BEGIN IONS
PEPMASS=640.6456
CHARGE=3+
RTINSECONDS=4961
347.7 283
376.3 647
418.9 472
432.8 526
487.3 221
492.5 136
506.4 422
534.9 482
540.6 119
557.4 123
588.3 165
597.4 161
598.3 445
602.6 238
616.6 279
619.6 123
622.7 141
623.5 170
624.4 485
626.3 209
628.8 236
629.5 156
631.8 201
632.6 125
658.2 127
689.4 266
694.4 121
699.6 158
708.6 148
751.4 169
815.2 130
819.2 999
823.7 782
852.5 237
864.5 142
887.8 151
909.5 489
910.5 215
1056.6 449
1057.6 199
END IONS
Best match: (carb)-ERLDHGIFGYTTPDQK
Match confidence: 85%
Modified residues: carbamylation on the N-terminus | Formula: C84H126N24O28 | Precursor mass error: -1.2 ppm | Share of listed intensity explained: 57% | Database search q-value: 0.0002 | Neutral mass: 1918.915 Da | Order taken from the database: E1-D4, P13-D14
Peak assignments: 347.7: b5^2, 376.3: b6^2, 432.8: b7^2, 487.3: y4, 506.4: b8^2, 534.9: b9^2, 557.4: b4, 588.3: y5, 616.6: b10^2, 689.4: y6, 694.4: b5, 708.6: b12-H2O^2, 751.4: b6, 823.7: b14^2, 852.5: y7, 864.5: b7, 887.8: b15^2, 909.5: y8, 910.5: y8 iso1, 1056.6: y9, 1057.6: y9 iso1

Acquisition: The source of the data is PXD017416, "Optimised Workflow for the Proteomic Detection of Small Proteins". Organism: Bacillus subtilis subsp. subtilis str. 168. Experimental condition: strain: 168 trp+; material: cells; extract: Lys-C digest; method: LTQ Orbitrap Elite, CID. The fragments were produced by CID. Fragment masses are of low resolution, good to about 0.5 m/z.